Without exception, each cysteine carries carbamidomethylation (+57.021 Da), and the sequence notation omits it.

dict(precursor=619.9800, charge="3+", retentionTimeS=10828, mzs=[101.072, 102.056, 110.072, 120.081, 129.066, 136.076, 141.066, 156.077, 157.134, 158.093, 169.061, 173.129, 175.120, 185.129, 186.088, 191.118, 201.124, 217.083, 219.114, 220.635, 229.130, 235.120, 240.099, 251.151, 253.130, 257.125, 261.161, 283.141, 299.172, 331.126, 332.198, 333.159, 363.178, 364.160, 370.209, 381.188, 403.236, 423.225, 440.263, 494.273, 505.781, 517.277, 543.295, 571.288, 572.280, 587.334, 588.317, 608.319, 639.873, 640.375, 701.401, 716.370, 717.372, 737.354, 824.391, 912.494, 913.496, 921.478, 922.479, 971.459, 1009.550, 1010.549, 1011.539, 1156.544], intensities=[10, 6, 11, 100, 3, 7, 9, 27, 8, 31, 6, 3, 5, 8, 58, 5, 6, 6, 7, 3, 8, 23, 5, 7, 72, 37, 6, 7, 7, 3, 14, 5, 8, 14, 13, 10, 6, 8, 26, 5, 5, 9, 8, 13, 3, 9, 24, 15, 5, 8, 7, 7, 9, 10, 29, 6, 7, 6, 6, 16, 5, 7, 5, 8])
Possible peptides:
1. NAALFALGQFSENLQPH via the M+1 peak (prob. 0.90)
Molecular formula: C84H125N23O25; Monoisotopic mass: 1855.9217 Da; Bonds covered: 14 of 16; Residues whose order the peaks leave open: N1-A2, G8-Q9
Fragment annotation:
imm(F)	120.081
y2	253.130
b2	186.088
b3	257.125
a2	158.093
y7	824.391
y1	156.077
b6	588.317
y2-H2O	235.120
y8	971.459
y5	608.319
ALF internal	332.198
y3-NH3	364.160
b6-NH3	571.288
b4	370.209
imm(H)	110.072
y6	737.354
imm(Q)	101.072
y3	381.188
b5	517.277
y10	1156.544
y3-H2O	363.178
a3	229.130
AL internal	185.129
AL-CO internal	157.134
FA internal	219.114
LGQ internal	299.172
b7	701.401
imm(E)	102.056
AALF internal	403.236
LF internal	261.161
b2-NH3	169.061
SE internal	217.083
y4	494.273
GQF internal	333.159
b3-NH3	240.099
FA-CO internal	191.118
SEN internal	331.126

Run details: Sample origin: Homo sapiens. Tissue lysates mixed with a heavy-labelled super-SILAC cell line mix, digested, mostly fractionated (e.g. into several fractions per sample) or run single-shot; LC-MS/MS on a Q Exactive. Conditions of this sample: strain: MCF7; material: cell line. Dissociation method: HCD.